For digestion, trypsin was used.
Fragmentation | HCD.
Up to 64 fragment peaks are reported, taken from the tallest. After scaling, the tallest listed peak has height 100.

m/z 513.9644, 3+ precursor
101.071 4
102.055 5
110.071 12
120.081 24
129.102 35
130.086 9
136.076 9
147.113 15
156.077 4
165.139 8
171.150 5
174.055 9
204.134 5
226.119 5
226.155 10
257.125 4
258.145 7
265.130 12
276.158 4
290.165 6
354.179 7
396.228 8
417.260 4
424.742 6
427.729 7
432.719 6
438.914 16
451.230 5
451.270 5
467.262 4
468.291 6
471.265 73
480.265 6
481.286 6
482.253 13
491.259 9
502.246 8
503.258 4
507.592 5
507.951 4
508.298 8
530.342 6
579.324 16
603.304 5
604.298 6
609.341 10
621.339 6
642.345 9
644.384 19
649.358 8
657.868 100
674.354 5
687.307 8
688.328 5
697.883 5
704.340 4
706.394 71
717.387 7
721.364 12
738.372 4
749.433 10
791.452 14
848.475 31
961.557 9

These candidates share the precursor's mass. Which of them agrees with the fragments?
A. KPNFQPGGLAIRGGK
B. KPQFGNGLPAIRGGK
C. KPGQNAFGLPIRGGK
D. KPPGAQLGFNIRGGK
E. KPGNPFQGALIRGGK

D. Matched b and y ions stand at 7 for A, 7 for B, 8 for C, 19 for D and 7 for E.

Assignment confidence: confident, 99%
Marked peaks: imm Q (101.071); imm F (120.081); y1-H2O+ (129.102); y1-NH3+ (130.086); y1+ (147.113); y2+ (204.134); PGA internal (226.119); b2+ (226.155); GAQ internal (257.125); b6++ (290.165); PGAQ internal (354.179); y7++ (396.228); y4+ (417.260); y8++ (424.742); y13+++ (438.914); PPGAQ internal (451.230); b5+ (451.270); PGAQL internal (467.262); y14+++ (471.265); y9++ (481.286); y5+ (530.342); b6+ (579.324); y12++ (609.341); y6+ (644.384); y13-NH3++ (649.358); y13++ (657.868); y14-NH3++ (697.883); y14++ (706.394); b8+ (749.433); y7+ (791.452); y8+ (848.475); y9+ (961.557)